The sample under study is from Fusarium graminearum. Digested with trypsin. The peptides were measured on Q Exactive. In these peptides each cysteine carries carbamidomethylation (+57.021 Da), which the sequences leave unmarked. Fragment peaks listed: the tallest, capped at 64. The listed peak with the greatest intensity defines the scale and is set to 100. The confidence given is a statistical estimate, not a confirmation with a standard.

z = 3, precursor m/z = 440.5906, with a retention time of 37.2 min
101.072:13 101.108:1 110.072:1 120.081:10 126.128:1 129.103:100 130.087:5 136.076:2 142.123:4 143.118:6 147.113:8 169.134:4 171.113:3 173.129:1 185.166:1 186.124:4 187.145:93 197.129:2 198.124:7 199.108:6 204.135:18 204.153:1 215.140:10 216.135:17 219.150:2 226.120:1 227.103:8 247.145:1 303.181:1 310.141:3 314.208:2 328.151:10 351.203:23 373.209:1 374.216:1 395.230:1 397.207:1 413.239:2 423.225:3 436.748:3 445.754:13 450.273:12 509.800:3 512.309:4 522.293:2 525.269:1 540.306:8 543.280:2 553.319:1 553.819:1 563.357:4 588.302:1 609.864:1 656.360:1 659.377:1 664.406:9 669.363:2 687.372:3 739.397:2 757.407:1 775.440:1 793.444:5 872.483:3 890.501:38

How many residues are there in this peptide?
Residues: 12.

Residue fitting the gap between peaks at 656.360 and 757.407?
It works out to 101.047, which fits threonine (T) (residue mass 101.048).

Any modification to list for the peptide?
No, there is none to report.

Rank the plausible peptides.
TLSKPETLVFGK
Reliability: 0.99

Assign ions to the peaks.
147.113 (y1); 204.135 (y2); 351.203 (y3); 450.273 (y4); 563.357 (y5); 664.406 (y6); 793.444 (y7); 890.501 (y8); 445.754 (y8^2); 509.800 (y9^2); 553.319 (y10^2); 609.864 (y11^2); 215.140 (b2); 656.360 (b6); 757.407 (b7); 129.103 (y1-H2O); 130.087 (y1-NH3); 186.124 (y2-H2O); 775.440 (y7-H2O); 872.483 (y8-H2O); 436.748 (y8-H2O^2); 197.129 (b2-H2O); 413.239 (b4-NH3); 739.397 (b7-H2O); 187.145 (a2); 198.124 (int(SK-H2O)); 199.108 (int(PE-CO)); 216.135 (int(SK)); 219.150 (int(VF-CO)); 227.103 (int(PE)); 247.145 (int(VF)); 310.141 (int(PET-H2O)); 314.208 (int(TLV)); 328.151 (int(PET)); 540.306 (int(PETLV)); 687.372 (int(PETLVF)); 101.108 (imm. K); 120.081 (imm. F); 553.819 (y10^2 13C)

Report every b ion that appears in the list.
b2, b6 and b7.

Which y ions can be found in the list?
y1, y2, y3, y4, y5, y6, y7, y8, y9, y10 and y11.